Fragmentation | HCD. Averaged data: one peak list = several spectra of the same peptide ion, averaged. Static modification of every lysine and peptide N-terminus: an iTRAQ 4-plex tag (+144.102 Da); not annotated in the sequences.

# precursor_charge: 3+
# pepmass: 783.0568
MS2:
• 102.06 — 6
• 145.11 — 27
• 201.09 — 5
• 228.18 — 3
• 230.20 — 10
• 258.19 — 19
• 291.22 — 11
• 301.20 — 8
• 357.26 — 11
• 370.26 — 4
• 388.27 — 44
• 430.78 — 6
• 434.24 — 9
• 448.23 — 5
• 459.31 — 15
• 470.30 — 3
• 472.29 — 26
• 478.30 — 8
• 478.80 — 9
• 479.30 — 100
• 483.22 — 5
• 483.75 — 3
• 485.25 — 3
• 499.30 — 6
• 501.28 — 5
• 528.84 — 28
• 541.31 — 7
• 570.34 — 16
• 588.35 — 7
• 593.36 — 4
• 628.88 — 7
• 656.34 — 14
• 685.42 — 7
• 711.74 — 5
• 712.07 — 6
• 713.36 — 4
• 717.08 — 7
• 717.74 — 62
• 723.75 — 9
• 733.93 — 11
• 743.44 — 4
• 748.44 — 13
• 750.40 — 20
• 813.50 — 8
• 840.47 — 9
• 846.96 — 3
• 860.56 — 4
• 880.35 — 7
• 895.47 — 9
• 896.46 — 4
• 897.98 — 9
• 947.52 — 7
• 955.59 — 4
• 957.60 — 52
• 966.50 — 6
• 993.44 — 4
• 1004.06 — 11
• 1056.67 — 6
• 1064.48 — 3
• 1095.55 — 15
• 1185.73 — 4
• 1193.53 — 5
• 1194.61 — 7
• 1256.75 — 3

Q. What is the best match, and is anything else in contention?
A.
#1 LVDS(ph)DGS(ph)LAEVPKEAPK (99%)

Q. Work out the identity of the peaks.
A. {"immonium E": 102.06, "cleaved tag": 145.11, "int. AE": 201.09, "a1": 230.20, "b1": 258.19, "y1": 291.22, "b2": 357.26, "y2-H2O": 370.26, "y2": 388.27, "y5 2+": 430.78, "y3": 459.31, "y6-H2O 2+": 470.30, "b3": 472.29, "y6 2+": 479.30, "int. PKE": 499.30, "y7 2+": 528.84, "b4-H3PO4": 541.31, "y4-H2O": 570.34, "y4": 588.35, "y8 2+": 593.36, "y9 2+": 628.88, "b5-H3PO4": 656.34, "y10 2+": 685.42, "b6-H3PO4": 713.36, "y12-H3PO4 2+": 748.44, "precursor-H3PO4 3+": 750.40, "y5": 860.56, "b7-H3PO4": 880.35, "y6": 957.60, "b8-H3PO4": 993.44, "y7": 1056.67, "b9-H3PO4": 1064.48, "b10-H3PO4": 1193.53, "y9": 1256.75}

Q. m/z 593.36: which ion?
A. That's y8 2+ at m/z 593.36, in other words the last 8 residues (EVPKEAPK), charge 2+.

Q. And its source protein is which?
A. Metalloreductase STEAP3 (Steap3, Q8CI59), residues 14 to 30.

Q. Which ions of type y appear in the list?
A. y1, y2, y3, y4, y5, y6, y7, y8, y9 and y10.